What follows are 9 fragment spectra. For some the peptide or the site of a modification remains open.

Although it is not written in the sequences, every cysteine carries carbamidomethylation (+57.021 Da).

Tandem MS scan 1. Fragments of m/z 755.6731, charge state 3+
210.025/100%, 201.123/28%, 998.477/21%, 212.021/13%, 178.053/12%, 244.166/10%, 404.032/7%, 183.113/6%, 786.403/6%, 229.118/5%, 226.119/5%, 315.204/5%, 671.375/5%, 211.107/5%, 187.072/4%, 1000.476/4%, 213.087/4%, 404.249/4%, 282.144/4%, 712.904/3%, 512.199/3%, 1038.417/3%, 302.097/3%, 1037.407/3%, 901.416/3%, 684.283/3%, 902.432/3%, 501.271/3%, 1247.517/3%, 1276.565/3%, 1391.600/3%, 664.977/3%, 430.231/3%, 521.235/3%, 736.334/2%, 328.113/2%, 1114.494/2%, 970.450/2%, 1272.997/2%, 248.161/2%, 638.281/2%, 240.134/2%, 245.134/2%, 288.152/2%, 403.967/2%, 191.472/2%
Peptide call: EVADDSQKNYDPDDGLADAPK via the M+2 peak
Probability correct: 95%
Elemental formula: C94H143N25O40 | Measured neutral mass: 2263.997 Da (M+2 peak) | Order not fixed by the main ion series: E1-V2, A3-N9, Y10-D11, G15-L16, P20-K21
Annotated peaks:
210.025/100% <unassigned>, 201.123/28% <a2>, 998.477/21% <y10>, 212.021/13% <unassigned>, 178.053/12% <unassigned>, 244.166/10% <y2>, 404.032/7% <unassigned>, 183.113/6% <unassigned>, 786.403/6% <y8>, 229.118/5% <b2>, 226.119/5% <unassigned>, 315.204/5% <y3>, 671.375/5% <y7>, 211.107/5% <b2-H2O>, 187.072/4% <unassigned>, 1000.476/4% <unassigned>, 213.087/4% <unassigned>, 404.249/4% <unassigned>, 282.144/4% <b3-H2O>, 712.904/3% <unassigned>, 512.199/3% <b5-H2O>, 1038.417/3% <unassigned>, 302.097/3% <int ADD>, 1037.407/3% <unassigned>, 901.416/3% <y9>, 684.283/3% <unassigned>, 902.432/3% <unassigned>, 501.271/3% <y5>, 1247.517/3% <b11-H2O>, 1276.565/3% <y12>, 1391.600/3% <unassigned>, 664.977/3% <unassigned>, 430.231/3% <y4>, 521.235/3% <int KNYD>, 736.334/2% <unassigned>, 328.113/2% <int DPD>, 1114.494/2% <unassigned>, 970.450/2% <unassigned>, 1272.997/2% <unassigned>, 248.161/2% <unassigned>, 638.281/2% <unassigned>, 240.134/2% <unassigned>, 245.134/2% <unassigned>, 288.152/2% <unassigned>, 403.967/2% <unassigned>, 191.472/2% <unassigned>

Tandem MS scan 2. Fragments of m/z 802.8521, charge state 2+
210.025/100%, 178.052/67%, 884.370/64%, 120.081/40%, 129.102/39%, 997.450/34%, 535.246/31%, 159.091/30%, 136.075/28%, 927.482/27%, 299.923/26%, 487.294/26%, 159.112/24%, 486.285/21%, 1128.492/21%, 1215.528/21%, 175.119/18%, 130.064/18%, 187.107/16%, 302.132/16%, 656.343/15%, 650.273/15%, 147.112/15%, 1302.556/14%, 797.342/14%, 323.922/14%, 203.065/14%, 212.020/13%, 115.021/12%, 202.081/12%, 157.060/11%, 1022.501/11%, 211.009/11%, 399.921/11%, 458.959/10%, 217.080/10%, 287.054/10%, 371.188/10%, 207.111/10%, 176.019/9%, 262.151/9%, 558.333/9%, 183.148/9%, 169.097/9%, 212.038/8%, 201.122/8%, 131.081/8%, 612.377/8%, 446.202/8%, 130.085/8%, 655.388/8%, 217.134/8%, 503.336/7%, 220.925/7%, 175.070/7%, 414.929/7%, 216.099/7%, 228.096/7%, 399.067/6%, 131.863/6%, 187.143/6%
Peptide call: SDVSSMLSFDGSESR via the M+1 peak
Probability correct: 99%
Elemental formula: C64H102N18O28S | Measured neutral mass: 1603.690 Da (M+1 peak) | Order not fixed by the main ion series: S1-D2, G11-E13
Annotated peaks:
210.025/100% <unassigned>, 178.052/67% <unassigned>, 884.370/64% <y8>, 120.081/40% <immonium F>, 129.102/39% <unassigned>, 997.450/34% <y9>, 535.246/31% <y5>, 159.091/30% <unassigned>, 136.075/28% <unassigned>, 927.482/27% <unassigned>, 299.923/26% <unassigned>, 487.294/26% <unassigned>, 159.112/24% <unassigned>, 486.285/21% <unassigned>, 1128.492/21% <y10>, 1215.528/21% <y11>, 175.119/18% <y1>, 130.064/18% <unassigned>, 187.107/16% <unassigned>, 302.132/16% <b3>, 656.343/15% <unassigned>, 650.273/15% <y6>, 147.112/15% <unassigned>, 1302.556/14% <y12>, 797.342/14% <y7>, 323.922/14% <unassigned>, 203.065/14% <b2>, 212.020/13% <unassigned>, 115.021/12% <unassigned>, 202.081/12% <unassigned>, 157.060/11% <unassigned>, 1022.501/11% <unassigned>, 211.009/11% <unassigned>, 399.921/11% <unassigned>, 458.959/10% <unassigned>, 217.080/10% <unassigned>, 287.054/10% <unassigned>, 371.188/10% <unassigned>, 207.111/10% <unassigned>, 176.019/9% <unassigned>, 262.151/9% <y2>, 558.333/9% <unassigned>, 183.148/9% <unassigned>, 169.097/9% <unassigned>, 212.038/8% <unassigned>, 201.122/8% <unassigned>, 131.081/8% <unassigned>, 612.377/8% <unassigned>, 446.202/8% <unassigned>, 130.085/8% <unassigned>, 655.388/8% <unassigned>, 217.134/8% <unassigned>, 503.336/7% <unassigned>, 220.925/7% <unassigned>, 175.070/7% <a2>, 414.929/7% <unassigned>, 216.099/7% <unassigned>, 228.096/7% <unassigned>, 399.067/6% <unassigned>, 131.863/6% <unassigned>, 187.143/6% <unassigned>

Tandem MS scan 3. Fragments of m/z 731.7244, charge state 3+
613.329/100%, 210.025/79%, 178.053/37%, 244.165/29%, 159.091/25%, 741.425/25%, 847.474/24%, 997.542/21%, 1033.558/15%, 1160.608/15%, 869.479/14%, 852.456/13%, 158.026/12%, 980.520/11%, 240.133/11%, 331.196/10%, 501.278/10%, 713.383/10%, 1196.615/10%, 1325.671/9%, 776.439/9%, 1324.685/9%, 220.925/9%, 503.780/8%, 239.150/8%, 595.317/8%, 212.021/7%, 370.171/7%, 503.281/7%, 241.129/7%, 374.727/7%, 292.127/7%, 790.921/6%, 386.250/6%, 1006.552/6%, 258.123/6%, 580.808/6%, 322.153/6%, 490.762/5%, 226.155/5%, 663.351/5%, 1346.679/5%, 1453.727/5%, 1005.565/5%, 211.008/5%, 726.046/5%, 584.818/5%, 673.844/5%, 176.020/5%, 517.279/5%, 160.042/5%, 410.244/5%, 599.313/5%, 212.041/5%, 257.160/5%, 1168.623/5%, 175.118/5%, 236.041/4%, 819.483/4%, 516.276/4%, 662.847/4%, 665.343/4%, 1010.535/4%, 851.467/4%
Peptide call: LDWLAGELVLEHQRRNSR via the M+1 peak
Probability correct: 20%
Alternatives: AVITQ[+0.9840]KVTEPDAAPQPDGAKR, 5%; AVITQKVTEPDAAPQPDGAKR via the M+1 peak, 5%; something else, 70%
Measured neutral mass: 2192.151 Da (M+1 peak)
Annotated peaks (top candidate):
613.329/100% <unassigned>, 210.025/79% <unassigned>, 178.053/37% <unassigned>, 244.165/29% <unassigned>, 159.091/25% <immonium W>, 741.425/25% <unassigned>, 847.474/24% <unassigned>, 997.542/21% <b9>, 1033.558/15% <unassigned>, 1160.608/15% <unassigned>, 869.479/14% <unassigned>, 852.456/13% <unassigned>, 158.026/12% <unassigned>, 980.520/11% <unassigned>, 240.133/11% <unassigned>, 331.196/10% <unassigned>, 501.278/10% <unassigned>, 713.383/10% <unassigned>, 1196.615/10% <unassigned>, 1325.671/9% <unassigned>, 776.439/9% <unassigned>, 1324.685/9% <unassigned>, 220.925/9% <unassigned>, 503.780/8% <unassigned>, 239.150/8% <unassigned>, 595.317/8% <unassigned>, 212.021/7% <unassigned>, 370.171/7% <unassigned>, 503.281/7% <unassigned>, 241.129/7% <unassigned>, 374.727/7% <unassigned>, 292.127/7% <unassigned>, 790.921/6% <unassigned>, 386.250/6% <unassigned>, 1006.552/6% <unassigned>, 258.123/6% <unassigned>, 580.808/6% <unassigned>, 322.153/6% <unassigned>, 490.762/5% <unassigned>, 226.155/5% <unassigned>, 663.351/5% <unassigned>, 1346.679/5% <unassigned>, 1453.727/5% <unassigned>, 1005.565/5% <unassigned>, 211.008/5% <unassigned>, 726.046/5% <unassigned>, 584.818/5% <unassigned>, 673.844/5% <unassigned>, 176.020/5% <unassigned>, 517.279/5% <unassigned>, 160.042/5% <unassigned>, 410.244/5% <unassigned>, 599.313/5% <b5>, 212.041/5% <unassigned>, 257.160/5% <unassigned>, 1168.623/5% <unassigned>, 175.118/5% <y1>, 236.041/4% <unassigned>, 819.483/4% <unassigned>, 516.276/4% <unassigned>, 662.847/4% <unassigned>, 665.343/4% <unassigned>, 1010.535/4% <unassigned>, 851.467/4% <unassigned>

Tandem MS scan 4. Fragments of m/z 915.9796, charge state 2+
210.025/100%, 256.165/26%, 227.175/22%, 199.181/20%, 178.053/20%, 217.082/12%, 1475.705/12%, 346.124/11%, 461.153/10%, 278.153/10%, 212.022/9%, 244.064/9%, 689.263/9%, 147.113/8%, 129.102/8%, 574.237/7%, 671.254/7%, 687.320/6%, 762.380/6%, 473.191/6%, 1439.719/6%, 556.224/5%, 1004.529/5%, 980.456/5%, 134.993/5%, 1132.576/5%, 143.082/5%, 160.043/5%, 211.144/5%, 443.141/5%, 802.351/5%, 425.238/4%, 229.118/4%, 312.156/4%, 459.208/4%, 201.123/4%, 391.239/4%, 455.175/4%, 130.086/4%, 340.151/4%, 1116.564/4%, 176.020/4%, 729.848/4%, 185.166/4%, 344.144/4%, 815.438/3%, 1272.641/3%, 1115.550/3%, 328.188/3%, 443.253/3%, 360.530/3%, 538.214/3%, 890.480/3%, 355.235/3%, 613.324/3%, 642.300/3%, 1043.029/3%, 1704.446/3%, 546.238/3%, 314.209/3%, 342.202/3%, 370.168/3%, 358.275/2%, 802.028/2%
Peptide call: AALVDDLQNKNQELMK via the M+1 peak
Probability correct: 99%
Elemental formula: C77H132N22O27S | Measured neutral mass: 1829.945 Da (M+1 peak) | Order not fixed by the main ion series: D5-L7, N11-E13
Annotated peaks:
210.025/100% <unassigned>, 256.165/26% <b3>, 227.175/22% <unassigned>, 199.181/20% <unassigned>, 178.053/20% <unassigned>, 217.082/12% <unassigned>, 1475.705/12% <y12>, 346.124/11% <unassigned>, 461.153/10% <unassigned>, 278.153/10% <y2>, 212.022/9% <unassigned>, 244.064/9% <unassigned>, 689.263/9% <unassigned>, 147.113/8% <y1>, 129.102/8% <y1-H2O>, 574.237/7% <unassigned>, 671.254/7% <unassigned>, 687.320/6% <unassigned>, 762.380/6% <y6>, 473.191/6% <unassigned>, 1439.719/6% <b13>, 556.224/5% <unassigned>, 1004.529/5% <y8>, 980.456/5% <unassigned>, 134.993/5% <unassigned>, 1132.576/5% <y9>, 143.082/5% <b2>, 160.043/5% <unassigned>, 211.144/5% <unassigned>, 443.141/5% <unassigned>, 802.351/5% <unassigned>, 425.238/4% <unassigned>, 229.118/4% <unassigned>, 312.156/4% <unassigned>, 459.208/4% <unassigned>, 201.123/4% <unassigned>, 391.239/4% <y3>, 455.175/4% <unassigned>, 130.086/4% <y1-NH3>, 340.151/4% <unassigned>, 1116.564/4% <unassigned>, 176.020/4% <unassigned>, 729.848/4% <y12-NH3²⁺>, 185.166/4% <unassigned>, 344.144/4% <int DDL>, 815.438/3% <unassigned>, 1272.641/3% <unassigned>, 1115.550/3% <y9-NH3>, 328.188/3% <int LVD>, 443.253/3% <unassigned>, 360.530/3% <unassigned>, 538.214/3% <unassigned>, 890.480/3% <y7>, 355.235/3% <b4>, 613.324/3% <unassigned>, 642.300/3% <unassigned>, 1043.029/3% <unassigned>, 1704.446/3% <unassigned>, 546.238/3% <unassigned>, 314.209/3% <unassigned>, 342.202/3% <unassigned>, 370.168/3% <unassigned>, 358.275/2% <unassigned>, 802.028/2% <unassigned>

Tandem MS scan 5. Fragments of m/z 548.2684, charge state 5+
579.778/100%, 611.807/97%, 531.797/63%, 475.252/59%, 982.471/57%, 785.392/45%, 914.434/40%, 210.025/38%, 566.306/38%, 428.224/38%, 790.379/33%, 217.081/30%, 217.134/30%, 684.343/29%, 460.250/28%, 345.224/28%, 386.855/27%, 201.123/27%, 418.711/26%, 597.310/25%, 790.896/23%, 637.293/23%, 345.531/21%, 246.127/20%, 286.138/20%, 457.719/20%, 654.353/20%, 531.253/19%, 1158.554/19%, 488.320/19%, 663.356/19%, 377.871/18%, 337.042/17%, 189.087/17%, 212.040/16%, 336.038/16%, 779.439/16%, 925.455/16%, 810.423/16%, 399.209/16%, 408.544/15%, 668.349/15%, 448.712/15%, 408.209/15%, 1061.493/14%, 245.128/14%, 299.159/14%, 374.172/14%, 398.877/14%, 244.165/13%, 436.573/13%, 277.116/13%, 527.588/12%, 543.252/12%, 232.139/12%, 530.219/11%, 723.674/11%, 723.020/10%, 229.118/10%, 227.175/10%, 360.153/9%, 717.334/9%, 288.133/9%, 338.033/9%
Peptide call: RVGN[+0.9840]DRHLICIEDPFETSHDLGR
Probability correct: 95%
Elemental formula: C115H181N37O39S | Measured neutral mass: 2736.306 Da | Order not fixed by the main ion series: R1-N4, R6-H7, G22-R23
Annotated peaks:
579.778/100% <y10²⁺>, 611.807/97% <b10²⁺>, 531.797/63% <b9²⁺>, 475.252/59% <b8²⁺>, 982.471/57% <unassigned>, 785.392/45% <y7>, 914.434/40% <y8>, 210.025/38% <unassigned>, 566.306/38% <unassigned>, 428.224/38% <b4>, 790.379/33% <b13²⁺>, 217.081/30% <unassigned>, 217.134/30% <int PF-CO>, 684.343/29% <y6>, 460.250/28% <y4>, 345.224/28% <y3>, 386.855/27% <y10³⁺>, 201.123/27% <int DL-CO>, 418.711/26% <b7²⁺>, 597.310/25% <y5>, 790.896/23% <unassigned>, 637.293/23% <y11²⁺>, 345.531/21% <unassigned>, 246.127/20% <unassigned>, 286.138/20% <int DLG>, 457.719/20% <y8²⁺>, 654.353/20% <unassigned>, 531.253/19% <y9²⁺>, 1158.554/19% <y10>, 488.320/19% <unassigned>, 663.356/19% <unassigned>, 377.871/18% <unassigned>, 337.042/17% <unassigned>, 189.087/17% <int TS>, 212.040/16% <unassigned>, 336.038/16% <unassigned>, 779.439/16% <unassigned>, 925.455/16% <unassigned>, 810.423/16% <unassigned>, 399.209/16% <unassigned>, 408.544/15% <b10³⁺ 13C>, 668.349/15% <b11²⁺>, 448.712/15% <y8-H2O²⁺>, 408.209/15% <b10³⁺>, 1061.493/14% <y9>, 245.128/14% <int PF>, 299.159/14% <y5²⁺>, 374.172/14% <int PFE>, 398.877/14% <unassigned>, 244.165/13% <unassigned>, 436.573/13% <unassigned>, 277.116/13% <int FE>, 527.588/12% <unassigned>, 543.252/12% <b5>, 232.139/12% <y2>, 530.219/11% <unassigned>, 723.674/11% <unassigned>, 723.020/10% <unassigned>, 229.118/10% <int DL>, 227.175/10% <int LI>, 360.153/9% <int DPF>, 717.334/9% <unassigned>, 288.133/9% <unassigned>, 338.033/9% <unassigned>

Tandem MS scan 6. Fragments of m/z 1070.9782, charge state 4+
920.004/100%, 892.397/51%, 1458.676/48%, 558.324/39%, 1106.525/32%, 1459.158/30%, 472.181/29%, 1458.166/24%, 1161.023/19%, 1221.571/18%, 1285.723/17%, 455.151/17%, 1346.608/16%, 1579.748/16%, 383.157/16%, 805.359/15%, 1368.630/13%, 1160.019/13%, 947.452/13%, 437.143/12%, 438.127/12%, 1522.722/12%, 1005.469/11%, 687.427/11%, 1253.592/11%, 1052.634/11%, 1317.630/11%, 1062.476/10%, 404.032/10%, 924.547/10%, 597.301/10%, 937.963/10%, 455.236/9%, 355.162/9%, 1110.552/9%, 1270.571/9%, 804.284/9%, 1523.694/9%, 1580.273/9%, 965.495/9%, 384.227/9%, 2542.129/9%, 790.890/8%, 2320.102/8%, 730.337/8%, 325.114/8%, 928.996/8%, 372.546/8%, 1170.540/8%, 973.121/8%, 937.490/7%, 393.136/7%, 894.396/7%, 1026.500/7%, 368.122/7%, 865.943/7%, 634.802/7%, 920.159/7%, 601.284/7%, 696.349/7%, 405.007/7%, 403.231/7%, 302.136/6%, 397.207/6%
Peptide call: NQNDYGEETAIEPNAEGKPAYNKDDFFDTISCNQLDR via the M+2 peak
Probability correct: 85%
Alternatives: NQNDYGEETAIEPN[+0.9840]AEGKPAYNKDDFFDTISCNQLDR via the M+1 peak, 5%
The 1 Da shift has two readings: isotope or deamidation.
Elemental formula: C181H268N50O69S | Measured neutral mass: 4279.884 Da (M+2 peak) | Order not fixed by the main ion series: N1-D4, Y5-E12, P13-K18, P19-F26, C32-Q34, L35-R37
Annotated peaks (top candidate):
920.004/100% <unassigned>, 892.397/51% <y7>, 1458.676/48% <y25²⁺ 13C>, 558.324/39% <unassigned>, 1106.525/32% <y9>, 1459.158/30% <unassigned>, 472.181/29% <b4>, 1458.166/24% <y25²⁺>, 1161.023/19% <unassigned>, 1221.571/18% <y10>, 1285.723/17% <unassigned>, 455.151/17% <b4-NH3>, 1346.608/16% <unassigned>, 1579.748/16% <unassigned>, 383.157/16% <unassigned>, 805.359/15% <y6>, 1368.630/13% <y11>, 1160.019/13% <y19²⁺>, 947.452/13% <unassigned>, 437.143/12% <unassigned>, 438.127/12% <unassigned>, 1522.722/12% <unassigned>, 1005.469/11% <y8>, 687.427/11% <unassigned>, 1253.592/11% <unassigned>, 1052.634/11% <unassigned>, 1317.630/11% <unassigned>, 1062.476/10% <unassigned>, 404.032/10% <unassigned>, 924.547/10% <unassigned>, 597.301/10% <int PNAEGK>, 937.963/10% <unassigned>, 455.236/9% <unassigned>, 355.162/9% <unassigned>, 1110.552/9% <unassigned>, 1270.571/9% <unassigned>, 804.284/9% <b7-NH3>, 1523.694/9% <unassigned>, 1580.273/9% <unassigned>, 965.495/9% <unassigned>, 384.227/9% <unassigned>, 2542.129/9% <unassigned>, 790.890/8% <unassigned>, 2320.102/8% <unassigned>, 730.337/8% <unassigned>, 325.114/8% <unassigned>, 928.996/8% <unassigned>, 372.546/8% <unassigned>, 1170.540/8% <unassigned>, 973.121/8% <unassigned>, 937.490/7% <unassigned>, 393.136/7% <unassigned>, 894.396/7% <unassigned>, 1026.500/7% <unassigned>, 368.122/7% <unassigned>, 865.943/7% <unassigned>, 634.802/7% <unassigned>, 920.159/7% <unassigned>, 601.284/7% <unassigned>, 696.349/7% <unassigned>, 405.007/7% <unassigned>, 403.231/7% <y3>, 302.136/6% <int ETA>, 397.207/6% <unassigned>

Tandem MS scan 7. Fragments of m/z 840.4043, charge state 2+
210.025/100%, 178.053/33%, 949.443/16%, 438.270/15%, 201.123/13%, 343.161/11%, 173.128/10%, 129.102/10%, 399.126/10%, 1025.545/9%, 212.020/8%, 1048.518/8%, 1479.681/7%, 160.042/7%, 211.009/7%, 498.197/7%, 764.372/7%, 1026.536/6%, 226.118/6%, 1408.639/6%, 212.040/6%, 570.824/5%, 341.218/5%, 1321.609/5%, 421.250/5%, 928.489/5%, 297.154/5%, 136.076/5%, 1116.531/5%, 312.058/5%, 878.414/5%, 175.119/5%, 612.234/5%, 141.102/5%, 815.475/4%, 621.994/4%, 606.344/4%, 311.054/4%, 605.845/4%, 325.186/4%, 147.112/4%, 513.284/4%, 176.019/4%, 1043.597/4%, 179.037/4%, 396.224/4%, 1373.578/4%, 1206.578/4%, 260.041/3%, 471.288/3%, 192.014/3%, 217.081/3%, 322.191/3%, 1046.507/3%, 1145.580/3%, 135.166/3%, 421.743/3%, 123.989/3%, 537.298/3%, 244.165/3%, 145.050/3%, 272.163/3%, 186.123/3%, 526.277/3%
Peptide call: TVASN[+0.9840]GTVANGGDNVFR
Probability correct: 99%
Elemental formula: C69H110N22O27 | Measured neutral mass: 1678.794 Da | Order not fixed by the main ion series: T1-V2, G6-T7, G11-N14
Annotated peaks:
210.025/100% <unassigned>, 178.053/33% <unassigned>, 949.443/16% <y9>, 438.270/15% <unassigned>, 201.123/13% <b2>, 343.161/11% <unassigned>, 173.128/10% <a2>, 129.102/10% <unassigned>, 399.126/10% <unassigned>, 1025.545/9% <unassigned>, 212.020/8% <unassigned>, 1048.518/8% <y10>, 1479.681/7% <y15>, 160.042/7% <unassigned>, 211.009/7% <unassigned>, 498.197/7% <unassigned>, 764.372/7% <y7>, 1026.536/6% <unassigned>, 226.118/6% <unassigned>, 1408.639/6% <y14>, 212.040/6% <unassigned>, 570.824/5% <unassigned>, 341.218/5% <unassigned>, 1321.609/5% <y13>, 421.250/5% <y3>, 928.489/5% <unassigned>, 297.154/5% <unassigned>, 136.076/5% <unassigned>, 1116.531/5% <unassigned>, 312.058/5% <unassigned>, 878.414/5% <y8>, 175.119/5% <y1>, 612.234/5% <unassigned>, 141.102/5% <unassigned>, 815.475/4% <unassigned>, 621.994/4% <unassigned>, 606.344/4% <unassigned>, 311.054/4% <unassigned>, 605.845/4% <unassigned>, 325.186/4% <unassigned>, 147.112/4% <unassigned>, 513.284/4% <unassigned>, 176.019/4% <unassigned>, 1043.597/4% <unassigned>, 179.037/4% <unassigned>, 396.224/4% <unassigned>, 1373.578/4% <unassigned>, 1206.578/4% <y12>, 260.041/3% <unassigned>, 471.288/3% <unassigned>, 192.014/3% <unassigned>, 217.081/3% <unassigned>, 322.191/3% <y2>, 1046.507/3% <unassigned>, 1145.580/3% <unassigned>, 135.166/3% <unassigned>, 421.743/3% <unassigned>, 123.989/3% <unassigned>, 537.298/3% <unassigned>, 244.165/3% <a3>, 145.050/3% <unassigned>, 272.163/3% <b3>, 186.123/3% <unassigned>, 526.277/3% <unassigned>

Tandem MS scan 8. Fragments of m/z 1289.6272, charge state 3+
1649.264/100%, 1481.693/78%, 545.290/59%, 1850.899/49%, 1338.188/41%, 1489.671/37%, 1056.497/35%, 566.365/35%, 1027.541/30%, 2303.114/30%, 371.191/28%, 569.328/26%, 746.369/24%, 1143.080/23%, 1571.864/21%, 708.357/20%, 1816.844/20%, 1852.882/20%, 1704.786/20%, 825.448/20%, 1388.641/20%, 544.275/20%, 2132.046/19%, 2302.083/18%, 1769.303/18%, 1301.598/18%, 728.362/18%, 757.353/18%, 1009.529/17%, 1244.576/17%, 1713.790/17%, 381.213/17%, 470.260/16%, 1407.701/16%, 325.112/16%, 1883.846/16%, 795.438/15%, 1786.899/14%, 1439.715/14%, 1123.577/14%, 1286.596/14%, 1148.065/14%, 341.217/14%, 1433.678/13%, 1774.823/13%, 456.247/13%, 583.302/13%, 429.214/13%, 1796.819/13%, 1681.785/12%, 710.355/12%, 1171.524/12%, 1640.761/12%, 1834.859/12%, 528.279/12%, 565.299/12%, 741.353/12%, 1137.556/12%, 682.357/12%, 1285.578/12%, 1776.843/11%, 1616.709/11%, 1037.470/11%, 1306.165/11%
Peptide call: VVIQEPVEDLAESSQTEKSDSLPVNDGLESSFTGMK via the M+1 peak
Probability correct: 90%
Elemental formula: C164H265N41O64S | Measured neutral mass: 3865.860 Da (M+1 peak) | Order not fixed by the main ion series: V1-Q4, P6-D9, L10-K18, S21-L22, P23-V24, G27-E29, F32-K36
Annotated peaks:
1649.264/100% <y31²⁺>, 1481.693/78% <y14>, 545.290/59% <unassigned>, 1850.899/49% <unassigned>, 1338.188/41% <unassigned>, 1489.671/37% <unassigned>, 1056.497/35% <y10>, 566.365/35% <unassigned>, 1027.541/30% <unassigned>, 2303.114/30% <unassigned>, 371.191/28% <int IQE>, 569.328/26% <b5>, 746.369/24% <unassigned>, 1143.080/23% <unassigned>, 1571.864/21% <unassigned>, 708.357/20% <unassigned>, 1816.844/20% <unassigned>, 1852.882/20% <unassigned>, 1704.786/20% <y32-H2O²⁺>, 825.448/20% <unassigned>, 1388.641/20% <unassigned>, 544.275/20% <unassigned>, 2132.046/19% <unassigned>, 2302.083/18% <unassigned>, 1769.303/18% <y33-NH3²⁺>, 1301.598/18% <unassigned>, 728.362/18% <unassigned>, 757.353/18% <y7>, 1009.529/17% <b9>, 1244.576/17% <unassigned>, 1713.790/17% <y32²⁺>, 381.213/17% <unassigned>, 470.260/16% <int VIQE>, 1407.701/16% <unassigned>, 325.112/16% <unassigned>, 1883.846/16% <y18>, 795.438/15% <unassigned>, 1786.899/14% <unassigned>, 1439.715/14% <unassigned>, 1123.577/14% <unassigned>, 1286.596/14% <unassigned>, 1148.065/14% <unassigned>, 341.217/14% <int VIQ>, 1433.678/13% <unassigned>, 1774.823/13% <unassigned>, 456.247/13% <unassigned>, 583.302/13% <y5>, 429.214/13% <unassigned>, 1796.819/13% <y17>, 1681.785/12% <y16>, 710.355/12% <unassigned>, 1171.524/12% <y11>, 1640.761/12% <y31-NH3²⁺>, 1834.859/12% <unassigned>, 528.279/12% <unassigned>, 565.299/12% <unassigned>, 741.353/12% <y14²⁺>, 1137.556/12% <unassigned>, 682.357/12% <unassigned>, 1285.578/12% <y12>, 1776.843/11% <unassigned>, 1616.709/11% <unassigned>, 1037.470/11% <unassigned>, 1306.165/11% <unassigned>

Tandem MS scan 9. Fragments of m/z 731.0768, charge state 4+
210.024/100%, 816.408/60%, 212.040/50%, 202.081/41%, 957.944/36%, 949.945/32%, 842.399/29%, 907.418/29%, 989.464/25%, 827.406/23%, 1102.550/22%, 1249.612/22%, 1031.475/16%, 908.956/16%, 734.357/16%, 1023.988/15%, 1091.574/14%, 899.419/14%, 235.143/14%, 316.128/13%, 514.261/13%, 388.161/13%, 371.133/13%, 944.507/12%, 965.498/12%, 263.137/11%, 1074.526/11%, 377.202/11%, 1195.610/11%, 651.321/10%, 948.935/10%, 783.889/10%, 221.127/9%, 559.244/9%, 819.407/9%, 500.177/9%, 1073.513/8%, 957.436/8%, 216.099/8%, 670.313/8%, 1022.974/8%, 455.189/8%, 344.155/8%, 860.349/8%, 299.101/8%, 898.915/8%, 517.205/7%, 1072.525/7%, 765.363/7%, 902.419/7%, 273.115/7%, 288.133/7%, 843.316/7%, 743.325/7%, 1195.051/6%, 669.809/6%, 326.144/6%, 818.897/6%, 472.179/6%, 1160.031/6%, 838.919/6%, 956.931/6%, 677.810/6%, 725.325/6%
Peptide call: SNWEAGNTFTCSDLHEGLHNHHTEK
Probability correct: 75%
Alternatives: something else, 25%
Measured neutral mass: 2920.278 Da
Annotated peaks:
210.024/100% <unassigned>, 816.408/60% <unassigned>, 212.040/50% <unassigned>, 202.081/41% <b2>, 957.944/36% <y16²⁺>, 949.945/32% <unassigned>, 842.399/29% <unassigned>, 907.418/29% <y15²⁺>, 989.464/25% <unassigned>, 827.406/23% <y14²⁺>, 1102.550/22% <unassigned>, 1249.612/22% <unassigned>, 1031.475/16% <y17²⁺>, 908.956/16% <unassigned>, 734.357/16% <unassigned>, 1023.988/15% <unassigned>, 1091.574/14% <unassigned>, 899.419/14% <unassigned>, 235.143/14% <unassigned>, 316.128/13% <unassigned>, 514.261/13% <y4>, 388.161/13% <b3>, 371.133/13% <b3-NH3>, 944.507/12% <unassigned>, 965.498/12% <unassigned>, 263.137/11% <unassigned>, 1074.526/11% <unassigned>, 377.202/11% <y3>, 1195.610/11% <unassigned>, 651.321/10% <y5>, 948.935/10% <y16-H2O²⁺>, 783.889/10% <y13²⁺>, 221.127/9% <unassigned>, 559.244/9% <unassigned>, 819.407/9% <unassigned>, 500.177/9% <b4-NH3>, 1073.513/8% <unassigned>, 957.436/8% <unassigned>, 216.099/8% <unassigned>, 670.313/8% <y11²⁺ 13C>, 1022.974/8% <unassigned>, 455.189/8% <unassigned>, 344.155/8% <int AGNT>, 860.349/8% <b8>, 299.101/8% <unassigned>, 898.915/8% <unassigned>, 517.205/7% <b4>, 1072.525/7% <y9>, 765.363/7% <y6>, 902.419/7% <y7>, 273.115/7% <unassigned>, 288.133/7% <unassigned>, 843.316/7% <b8-NH3>, 743.325/7% <unassigned>, 1195.051/6% <unassigned>, 669.809/6% <y11²⁺>, 326.144/6% <unassigned>, 818.897/6% <unassigned>, 472.179/6% <unassigned>, 1160.031/6% <unassigned>, 838.919/6% <unassigned>, 956.931/6% <unassigned>, 677.810/6% <unassigned>, 725.325/6% <unassigned>

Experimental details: Species sampled: Arabidopsis thaliana. The protein sample was treated with trypsin for digestion.